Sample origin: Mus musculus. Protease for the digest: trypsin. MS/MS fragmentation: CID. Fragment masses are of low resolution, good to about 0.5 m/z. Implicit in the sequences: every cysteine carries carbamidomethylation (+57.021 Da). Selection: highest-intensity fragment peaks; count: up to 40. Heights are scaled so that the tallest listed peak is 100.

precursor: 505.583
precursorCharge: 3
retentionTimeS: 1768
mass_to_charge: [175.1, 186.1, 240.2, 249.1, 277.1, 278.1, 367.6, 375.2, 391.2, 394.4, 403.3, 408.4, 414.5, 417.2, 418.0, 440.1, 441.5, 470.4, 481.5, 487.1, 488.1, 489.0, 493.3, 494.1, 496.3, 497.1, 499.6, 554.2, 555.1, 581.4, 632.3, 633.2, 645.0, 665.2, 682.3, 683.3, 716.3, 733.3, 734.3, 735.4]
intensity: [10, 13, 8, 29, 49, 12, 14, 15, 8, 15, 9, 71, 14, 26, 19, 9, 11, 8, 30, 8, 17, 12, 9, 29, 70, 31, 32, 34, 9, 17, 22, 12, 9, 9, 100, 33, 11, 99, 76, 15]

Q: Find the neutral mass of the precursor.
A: Multiplying (m/z − 1.00728) by 3 gives a neutral mass of 1513.727 Da.

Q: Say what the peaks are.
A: y_2 = 240.2, b_7++ = 367.6, y_7++ = 391.2, b_8-H2O++ = 408.4, b_8++ = 417.2, y_4 = 440.1, b_9++ = 481.5, precursor-H2O+++ = 499.6, y_5 = 554.2, y_5 M+1 = 555.1, y_6 = 682.3, y_6 M+1 = 683.3, b_7-H2O = 716.3

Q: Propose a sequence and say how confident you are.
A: AHYGGFTVQNEASK[+6.0201] - 99%

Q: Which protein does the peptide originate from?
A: Fibrinogen beta chain (Fgb, Q8K0E8), residues 344 to 357.

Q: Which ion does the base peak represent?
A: The ion y_6 accounts for m/z 682.3: the last 6 residues (QNEASK), charge 1+.

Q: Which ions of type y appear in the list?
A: y2, y4, y5, y6 and y7.

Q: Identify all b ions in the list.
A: b7, b8 and b9.